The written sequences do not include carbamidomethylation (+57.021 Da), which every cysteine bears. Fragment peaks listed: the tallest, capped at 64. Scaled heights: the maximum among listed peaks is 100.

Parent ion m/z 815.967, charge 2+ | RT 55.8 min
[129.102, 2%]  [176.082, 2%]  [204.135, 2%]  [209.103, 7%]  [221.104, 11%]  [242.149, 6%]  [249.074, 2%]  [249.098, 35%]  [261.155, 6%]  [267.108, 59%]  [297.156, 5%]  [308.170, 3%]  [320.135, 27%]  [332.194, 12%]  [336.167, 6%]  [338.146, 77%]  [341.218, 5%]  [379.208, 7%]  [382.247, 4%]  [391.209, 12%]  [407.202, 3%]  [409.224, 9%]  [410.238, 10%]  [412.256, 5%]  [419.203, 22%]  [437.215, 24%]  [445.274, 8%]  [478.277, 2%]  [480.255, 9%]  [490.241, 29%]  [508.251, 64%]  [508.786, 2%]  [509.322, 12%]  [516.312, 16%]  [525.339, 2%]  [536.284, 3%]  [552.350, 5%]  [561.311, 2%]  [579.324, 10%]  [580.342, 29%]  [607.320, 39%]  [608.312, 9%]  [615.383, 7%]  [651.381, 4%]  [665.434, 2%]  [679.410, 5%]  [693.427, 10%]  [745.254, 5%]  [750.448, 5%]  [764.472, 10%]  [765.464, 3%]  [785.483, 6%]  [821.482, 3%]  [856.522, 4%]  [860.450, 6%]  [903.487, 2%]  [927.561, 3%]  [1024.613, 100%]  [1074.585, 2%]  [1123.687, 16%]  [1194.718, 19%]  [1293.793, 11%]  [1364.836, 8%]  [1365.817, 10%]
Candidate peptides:
* EHAVAVPAAGLVAIAGGK [firm]
Elemental formula: C73H123N21O21; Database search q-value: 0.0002; Protein match: Glycerol-3-phosphate dehydrogenase 2 (glpD2, P9WN79); Organism: Mycobacterium tuberculosis; Stretches of unproven order: E1-H2, G10-L11, G17-K18
Matched peaks: 204.135 = y2 | 261.155 = y3 | 332.194 = y4 | 445.274 = y5 | 516.312 = y6 | 615.383 = y7 | 785.483 = y9 | 856.522 = y10 | 927.561 = y11 | 1024.613 = y12 | 1123.687 = y13 | 1194.718 = y14 | 1293.793 = y15 | 1364.836 = y16 | 267.108 = b2 | 338.146 = b3 | 437.215 = b4 | 508.251 = b5 | 607.320 = b6 | 508.786 = b11^2 | 129.102 = y1-18 | 249.098 = b2-18 | 320.135 = b3-18 | 419.203 = b4-18 | 490.241 = b5-18 | 409.224 = a4 | 480.255 = a5 | 579.324 = a6 | 209.103 = int HA | 242.149 = int AVA | 297.156 = int PAAG | 308.170 = int HAV | 341.218 = int AVAV | 379.208 = int HAVA | 410.238 = int PAAGL | 1365.817 = y16+i

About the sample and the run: Taxonomy: Mycobacterium tuberculosis TBR27. Sample details: material: inner membrane domain fraction; medium: Middlebrook 7H9 with OADC. Proteins were subjected to digestion with trypsin. The spectra were recorded on Q Exactive.